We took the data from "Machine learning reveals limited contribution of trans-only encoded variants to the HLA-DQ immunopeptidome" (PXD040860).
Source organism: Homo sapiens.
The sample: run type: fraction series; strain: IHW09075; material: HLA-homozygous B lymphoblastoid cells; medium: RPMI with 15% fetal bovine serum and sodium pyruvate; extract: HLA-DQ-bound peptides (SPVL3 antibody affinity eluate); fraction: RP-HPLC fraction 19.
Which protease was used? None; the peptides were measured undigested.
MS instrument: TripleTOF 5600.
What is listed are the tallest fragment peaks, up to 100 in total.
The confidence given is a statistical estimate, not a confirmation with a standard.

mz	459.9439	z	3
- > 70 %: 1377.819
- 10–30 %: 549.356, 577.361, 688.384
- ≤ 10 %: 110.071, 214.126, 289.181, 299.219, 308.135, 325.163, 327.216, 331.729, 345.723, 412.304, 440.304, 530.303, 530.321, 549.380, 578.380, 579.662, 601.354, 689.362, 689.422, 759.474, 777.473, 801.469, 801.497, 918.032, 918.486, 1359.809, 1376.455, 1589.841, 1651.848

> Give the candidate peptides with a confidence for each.
GRLLHLSAGQRLG
Posterior probability: 0.99

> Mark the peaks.
110.071 Imm-H
214.126 b2
289.181 b5^2
299.219 a3
327.216 b3
345.723 b6^2
412.304 a4
440.304 b4
530.303 y5
577.361 b5
601.354 y6
688.384 y7
759.474 b7-H2O
777.473 b7
801.469 y8
1377.819 parent

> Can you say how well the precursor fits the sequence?
Referenced to the computed m/z of 459.9406, the error is +7.1 ppm.